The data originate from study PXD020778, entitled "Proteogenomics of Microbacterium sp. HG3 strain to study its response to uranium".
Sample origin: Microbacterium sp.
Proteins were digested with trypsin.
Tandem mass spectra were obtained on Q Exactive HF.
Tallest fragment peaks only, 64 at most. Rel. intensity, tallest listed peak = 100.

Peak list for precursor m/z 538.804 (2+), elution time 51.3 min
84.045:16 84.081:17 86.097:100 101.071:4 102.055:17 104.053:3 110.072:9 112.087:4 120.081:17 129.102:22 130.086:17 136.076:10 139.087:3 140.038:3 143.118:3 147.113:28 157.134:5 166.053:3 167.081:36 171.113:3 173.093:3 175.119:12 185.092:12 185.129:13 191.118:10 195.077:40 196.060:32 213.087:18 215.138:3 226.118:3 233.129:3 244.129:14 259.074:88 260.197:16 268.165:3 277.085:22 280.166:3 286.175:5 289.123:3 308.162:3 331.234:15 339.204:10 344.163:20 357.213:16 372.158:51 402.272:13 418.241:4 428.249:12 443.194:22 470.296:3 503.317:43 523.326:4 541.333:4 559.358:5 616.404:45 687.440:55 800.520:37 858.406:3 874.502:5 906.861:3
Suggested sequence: EM[+15.9949]LAITAAIK
Estimated probability: 99%
Modifications: oxidation on M2
Calculated monoisotopic mass: 1075.5947 Da
Share of listed intensity explained: 71%
Bonds covered: 8 of 9
Precursor neutral mass: 1075.593 Da
Residues the ladder does not order: E1-M2
Peak labels:
84.045 imm(E-H2O)
84.081 imm(K-NH3)
86.097 imm(L/I)
102.055 a(1)
104.053 imm(M)
129.102 y(1)-H2O
130.086 y(1)-NH3
147.113 y(1)
157.134 LA-CO internal
173.093 TA internal
185.129 LA internal
213.087 b(2)-CH4SO
215.138 IT internal
226.118 TAA-H2O internal
244.129 TAA internal
259.074 b(2)-H2O
260.197 y(2)
268.165 AIT-H2O internal
277.085 b(2)
286.175 AIT internal
331.234 y(3)
357.213 AITA internal
372.158 b(3)-H2O
402.272 y(4)
443.194 b(4)-H2O
503.317 y(5)
616.404 y(6)
687.440 y(7)
800.520 y(8)